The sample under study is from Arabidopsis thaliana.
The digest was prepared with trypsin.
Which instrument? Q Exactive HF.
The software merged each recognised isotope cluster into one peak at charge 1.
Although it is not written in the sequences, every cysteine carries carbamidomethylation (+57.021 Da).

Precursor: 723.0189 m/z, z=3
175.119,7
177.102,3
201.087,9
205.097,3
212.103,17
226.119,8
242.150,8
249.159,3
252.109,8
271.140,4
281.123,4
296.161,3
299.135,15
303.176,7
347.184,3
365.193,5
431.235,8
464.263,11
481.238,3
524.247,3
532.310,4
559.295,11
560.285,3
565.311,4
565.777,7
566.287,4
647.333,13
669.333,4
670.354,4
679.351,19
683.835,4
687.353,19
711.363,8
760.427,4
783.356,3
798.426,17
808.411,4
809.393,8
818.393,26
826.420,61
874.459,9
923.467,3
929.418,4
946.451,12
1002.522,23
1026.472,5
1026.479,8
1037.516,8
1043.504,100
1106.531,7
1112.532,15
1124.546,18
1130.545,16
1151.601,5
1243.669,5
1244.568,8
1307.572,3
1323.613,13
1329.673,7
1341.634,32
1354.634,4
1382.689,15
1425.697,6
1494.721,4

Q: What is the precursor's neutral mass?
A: 2166.035 Da, calculated as (m/z − 1.00728) × 3.

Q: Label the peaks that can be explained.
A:
- y8, 1043.504
- b8, 826.420
- y11, 1341.634
- y6, 818.393
- y5, 687.353
- b7, 679.351
- b11, 1124.546
- a8, 798.426
- int(PN), 212.103
- y9, 1130.545
- int(PNS), 299.135
- y9-H2O, 1112.532
- y11-H2O, 1323.613
- y7, 946.451
- y4, 559.295
- b4, 464.263
- y8-NH3, 1026.479
- b8-NH3, 809.393
- y3, 431.235
- int(PQ), 226.119
- b2, 252.109
- y10, 1244.568
- b10, 1037.516
- y1, 175.119
- y9^2, 565.777
- b11-H2O, 1106.531
- y2, 303.176
- b3, 365.193
- b8-H2O, 808.411
- int(PNS-H2O), 281.123
- y7-NH3, 929.418
- b5, 565.311
- int(GF-CO), 177.102
- b9, 923.467
- b3-H2O, 347.184
- int(GF), 205.097
- int(PNSPQ), 524.247

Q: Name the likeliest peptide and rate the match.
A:
  HNLVTGGFPNSPQMQQQQR, probability 0.99

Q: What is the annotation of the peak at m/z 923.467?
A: m/z 923.467, ion b9, the first 9 residues (HNLVTGGFP), charge 1+.

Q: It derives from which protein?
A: Probable transcriptional regulator SLK1 (SLK1, Q0WVM7), residues 608 to 626 (not unique: other genes encoding it, 2).

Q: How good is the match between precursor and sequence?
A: Error in ppm: -1.8 (calculated m/z 723.0202).

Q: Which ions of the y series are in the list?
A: y1, y2, y3, y4, y5, y6, y7, y8, y9, y10 and y11.